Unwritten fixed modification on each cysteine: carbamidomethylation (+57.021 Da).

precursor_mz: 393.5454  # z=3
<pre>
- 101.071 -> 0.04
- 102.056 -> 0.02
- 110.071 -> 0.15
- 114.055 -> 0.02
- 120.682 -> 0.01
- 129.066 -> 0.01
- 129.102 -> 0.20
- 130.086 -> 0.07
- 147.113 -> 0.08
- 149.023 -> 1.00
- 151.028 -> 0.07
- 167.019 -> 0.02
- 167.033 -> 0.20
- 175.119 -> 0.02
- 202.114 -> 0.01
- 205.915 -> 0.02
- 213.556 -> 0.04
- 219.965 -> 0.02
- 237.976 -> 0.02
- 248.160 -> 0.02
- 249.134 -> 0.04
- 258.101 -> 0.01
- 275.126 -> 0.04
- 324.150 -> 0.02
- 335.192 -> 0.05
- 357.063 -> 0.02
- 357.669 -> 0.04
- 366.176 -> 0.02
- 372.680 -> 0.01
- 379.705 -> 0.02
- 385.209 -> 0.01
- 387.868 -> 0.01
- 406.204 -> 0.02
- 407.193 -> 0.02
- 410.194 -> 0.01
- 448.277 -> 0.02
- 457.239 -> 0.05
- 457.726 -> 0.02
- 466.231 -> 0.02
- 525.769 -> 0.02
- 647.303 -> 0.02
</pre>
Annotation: [(147.113, "y1 +K"), (248.160, "y2 +T"), (335.192, "y3 +S"), (448.277, "y4 +L"), (457.239, "y8++"), (525.769, "y9++ +H"), (202.114, "b3++ +KHH"), (366.176, "b6++ +QEA"), (129.102, "y1-H2O"), (130.086, "y1-NH3"), (379.705, "y7-H2O++"), (249.134, "b2-NH3"), (385.209, "b3-H2O"), (357.669, "b6-NH3++"), (457.726, "b8-NH3++"), (387.868, "prec-NH3+++"), (101.071, "immonium Q"), (102.056, "immonium E"), (110.071, "immonium H")]
Top hit: KHHQEALSTK, probability 99%
Modified residues: none | Chemical formula: C50H83N17O16 | Calculated mass: 1177.6204 Da | Precursor mass error: -5.1 ppm | Explained intensity: 35% | Source protein: Myb-binding protein 1A (Mybbp1a, Q7TPV4) | Protein positions: 1288-1297 | Observed mass: 1177.614 Da | Order not fixed by the main ion series: Q4-A6

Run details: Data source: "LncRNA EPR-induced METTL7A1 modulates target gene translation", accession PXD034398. The sample originates from Mus musculus. The study examines how the lncRNA EPR induces Mettl7a1 in mouse mammary gland cells and what METTL7A1 does in the cytoplasm. Mass spectrometry identified proteins co-purifying with FLAG-tagged METTL7A1 in NMuMG cells compared with mock cells, pointing to translation initiation factors and RNA-binding proteins. Proteolysis: trypsin. Spectrometer: Q Exactive.